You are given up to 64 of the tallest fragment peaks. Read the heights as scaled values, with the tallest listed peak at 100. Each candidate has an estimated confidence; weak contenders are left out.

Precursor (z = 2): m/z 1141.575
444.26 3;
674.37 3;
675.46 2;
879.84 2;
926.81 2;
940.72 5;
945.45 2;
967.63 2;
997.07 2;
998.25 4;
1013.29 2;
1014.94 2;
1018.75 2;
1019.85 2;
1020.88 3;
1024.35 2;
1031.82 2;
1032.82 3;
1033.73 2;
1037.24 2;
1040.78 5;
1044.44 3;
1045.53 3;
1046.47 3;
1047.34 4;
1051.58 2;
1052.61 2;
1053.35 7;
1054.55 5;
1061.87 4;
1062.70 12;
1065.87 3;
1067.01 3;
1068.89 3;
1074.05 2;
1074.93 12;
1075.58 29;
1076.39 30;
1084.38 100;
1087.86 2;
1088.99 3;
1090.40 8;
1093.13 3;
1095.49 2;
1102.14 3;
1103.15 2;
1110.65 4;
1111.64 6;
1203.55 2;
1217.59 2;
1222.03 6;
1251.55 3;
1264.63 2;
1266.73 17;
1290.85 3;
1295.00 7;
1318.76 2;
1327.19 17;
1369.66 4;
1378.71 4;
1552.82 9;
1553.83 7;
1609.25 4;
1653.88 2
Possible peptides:
1. DQGARTTPSFVAFTETERLVG (confidence 99%)
PTMs: none
Cleavages seen: 7 of 20
Protein: Ribosome-associated molecular chaperone sks2 (sks2, Q10284)
Neutral mass: 2281.135 Da
Assignments: y20^2 (1084.38); y14 (1552.82); y14+i (1553.83); b10 (1061.87); b13 (1378.71); y6 (674.37); y15 (1653.88); y9 (1051.58)

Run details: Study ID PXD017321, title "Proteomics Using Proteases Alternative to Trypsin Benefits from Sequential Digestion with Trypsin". Sample organism: Schizosaccharomyces pombe OY26. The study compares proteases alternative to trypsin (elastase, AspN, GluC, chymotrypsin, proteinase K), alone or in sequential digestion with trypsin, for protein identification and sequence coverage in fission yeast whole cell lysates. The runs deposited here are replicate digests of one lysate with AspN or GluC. Experimental condition: strain: oy26; material: whole cell lysate; extract: in-gel digest with AspN. Protease used: Asp-N. Acquisition details: instrument LTQ Orbitrap Elite, fragmentation CID. The fragment scans are low resolution (about ±0.5 m/z).